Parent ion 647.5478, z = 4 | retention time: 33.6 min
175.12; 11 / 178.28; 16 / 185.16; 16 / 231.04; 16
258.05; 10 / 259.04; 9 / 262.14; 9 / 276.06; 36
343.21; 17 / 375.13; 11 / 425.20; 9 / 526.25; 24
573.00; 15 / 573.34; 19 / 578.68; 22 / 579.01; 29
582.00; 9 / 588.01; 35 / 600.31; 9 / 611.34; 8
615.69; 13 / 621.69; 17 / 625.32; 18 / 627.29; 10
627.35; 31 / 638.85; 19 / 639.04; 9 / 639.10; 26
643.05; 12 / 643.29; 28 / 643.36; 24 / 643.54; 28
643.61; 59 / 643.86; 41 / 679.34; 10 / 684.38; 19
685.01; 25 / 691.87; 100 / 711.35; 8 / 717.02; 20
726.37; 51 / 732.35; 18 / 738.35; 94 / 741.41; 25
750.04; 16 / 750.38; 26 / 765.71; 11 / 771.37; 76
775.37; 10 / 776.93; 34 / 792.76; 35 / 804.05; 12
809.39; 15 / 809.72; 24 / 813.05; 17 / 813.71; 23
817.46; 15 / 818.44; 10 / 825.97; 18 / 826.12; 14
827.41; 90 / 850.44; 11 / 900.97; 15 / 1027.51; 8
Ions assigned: y1 = 175.12; y3 = 343.21; y5 = 600.31; y11^2+ = 627.35; y12^2+ = 691.87; y13^2+ = 741.41; y14^2+ = 776.93; y15^2+ = 850.44; y16^2+ = 900.97; y18^3+ = 685.01; y19^3+ = 738.35; y20^3+ = 771.37; y21^3+ = 809.72; b2 = 276.06; b3 = 375.13; y15-CH4SO^2+ = 818.44; b2-H2O = 258.05; b2-NH3 = 259.04; prec-H2O^4+ = 643.05; prec-NH3^4+ = 643.29; prec-NH3^4+ 13C = 643.54
Candidate: C[Carbamidomethyl]N[Deamidated]VC[Carbamidomethyl]DHTM[Oxidation]AVEIDRGVIQEPAR - 99%
Modifications: carbamidomethylation on C1, deamidation on N2, carbamidomethylation on C4 and oxidation on M8 | Elemental formula: C104H171N33O38S3 | Monoisotopic mass: 2586.1625 Da | Precursor error: -0.2 ppm | Bond coverage: 13 of 21 | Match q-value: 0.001 | Order taken from the database: D5-H6, I12-I17, Q18-E19, P20-A21

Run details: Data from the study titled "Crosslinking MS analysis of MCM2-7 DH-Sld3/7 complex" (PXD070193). Sample source (organism): Saccharomyces cerevisiae. Conditions of this sample: run type: fraction series; material: purified MCM2-7 double hexamer-Sld3/Sld7 protein complex; treatment: BS3 crosslinking; dose: 5 mM BS3; extract: tryptic peptides, size exclusion enriched crosslinked peptides; fraction: SEC fraction 8. The peptides come from proteins digested with trypsin. Mass spectrometer used: Orbitrap Fusion Lumos.